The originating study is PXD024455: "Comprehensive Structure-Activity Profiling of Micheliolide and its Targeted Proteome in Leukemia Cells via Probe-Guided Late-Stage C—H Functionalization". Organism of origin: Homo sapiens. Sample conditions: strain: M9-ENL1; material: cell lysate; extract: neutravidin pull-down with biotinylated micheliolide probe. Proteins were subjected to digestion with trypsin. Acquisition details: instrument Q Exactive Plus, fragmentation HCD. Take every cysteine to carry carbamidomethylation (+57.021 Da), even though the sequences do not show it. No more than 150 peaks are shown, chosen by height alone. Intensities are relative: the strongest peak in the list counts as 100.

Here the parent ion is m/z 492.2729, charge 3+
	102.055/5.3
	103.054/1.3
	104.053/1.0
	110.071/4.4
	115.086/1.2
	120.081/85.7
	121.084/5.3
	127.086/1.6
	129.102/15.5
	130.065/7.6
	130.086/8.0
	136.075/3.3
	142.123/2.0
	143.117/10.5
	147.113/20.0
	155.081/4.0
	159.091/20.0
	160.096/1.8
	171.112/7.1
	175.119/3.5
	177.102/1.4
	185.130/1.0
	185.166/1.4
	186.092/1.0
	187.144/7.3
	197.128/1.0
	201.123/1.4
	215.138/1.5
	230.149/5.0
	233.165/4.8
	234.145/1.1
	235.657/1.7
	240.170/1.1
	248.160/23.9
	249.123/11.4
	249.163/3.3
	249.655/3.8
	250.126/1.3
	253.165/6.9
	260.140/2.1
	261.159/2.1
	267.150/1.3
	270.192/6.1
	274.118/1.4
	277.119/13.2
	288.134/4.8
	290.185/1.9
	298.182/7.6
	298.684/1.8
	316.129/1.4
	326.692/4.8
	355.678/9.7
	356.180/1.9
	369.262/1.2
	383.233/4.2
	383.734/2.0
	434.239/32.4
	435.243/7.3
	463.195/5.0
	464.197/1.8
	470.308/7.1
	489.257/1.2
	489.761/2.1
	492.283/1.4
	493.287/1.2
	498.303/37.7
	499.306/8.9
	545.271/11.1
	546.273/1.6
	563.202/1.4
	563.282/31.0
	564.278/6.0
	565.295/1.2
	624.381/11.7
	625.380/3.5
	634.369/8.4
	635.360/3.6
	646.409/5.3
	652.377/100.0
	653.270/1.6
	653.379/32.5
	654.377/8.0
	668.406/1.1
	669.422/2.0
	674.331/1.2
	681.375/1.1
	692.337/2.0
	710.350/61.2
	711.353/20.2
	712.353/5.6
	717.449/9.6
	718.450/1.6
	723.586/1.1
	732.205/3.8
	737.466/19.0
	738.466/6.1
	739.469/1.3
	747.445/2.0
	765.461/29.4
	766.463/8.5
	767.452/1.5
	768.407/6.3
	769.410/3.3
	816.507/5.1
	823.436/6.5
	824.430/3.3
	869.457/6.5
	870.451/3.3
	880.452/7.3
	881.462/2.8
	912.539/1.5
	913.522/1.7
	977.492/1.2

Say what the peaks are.
147.113 [y1] | 248.160 [y2] | 434.239 [y3] | 563.282 [y4] | 710.350 [y5] | 355.678 [y5(2+)] | 823.436 [y6] | 880.452 [y7] | 489.257 [y8(2+)] | 270.192 [b2] | 369.262 [b3] | 498.303 [b4] | 249.655 [b4(2+)] | 298.182 [b5(2+)] | 652.377 [b6] | 326.692 [b6(2+)] | 765.461 [b7] | 383.233 [b7(2+)] | 129.102 [y1-H2O] | 130.086 [y1-NH3] | 230.149 [y2-H2O] | 545.271 [y4-H2O] | 692.337 [y5-H2O] | 253.165 [b2-NH3] | 127.086 [b2-NH3(2+)] | 634.369 [b6-H2O] | 747.445 [b7-H2O] | 470.308 [a4] | 624.381 [a6] | 737.466 [a7] | 143.117 [internal GL-CO] | 155.081 [internal PG] | 171.112 [internal GL] | 233.165 [internal LF-CO] | 249.123 [internal FE-CO] | 260.140 [internal WT-CO] | 261.159 [internal LF] | 277.119 [internal FE] | 288.134 [internal WT] | 316.129 [internal EW] | 463.195 [internal FEW] | 102.055 [Imm-E] | 120.081 [Imm-F] | 159.091 [Imm-W] | 121.084 [Imm-F iso1] | 160.096 [Imm-W iso1] | 249.163 [y2 iso1] | 250.126 [internal FE-CO iso1] | 298.684 [b5(2+) iso1] | 356.180 [y5(2+) iso1] | 383.734 [b7(2+) iso1] | 435.243 [y3 iso1] | 464.197 [internal FEW iso1] | 499.306 [b4 iso1] | 546.273 [y4-H2O iso1] | 625.380 [a6 iso1] | 653.379 [b6 iso1] | 654.377 [b6 iso2] | 711.353 [y5 iso1] | 712.353 [y5 iso2] | 738.466 [a7 iso1] | 739.469 [a7 iso2] | 766.463 [b7 iso1] | 881.462 [y7 iso1]

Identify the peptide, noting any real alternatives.
IRVEPGLFEWTK (confidence 95%)

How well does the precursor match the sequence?
The calculated m/z is 492.2733, so the error is -0.8 ppm.

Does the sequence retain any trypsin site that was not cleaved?
1 altogether: after R2.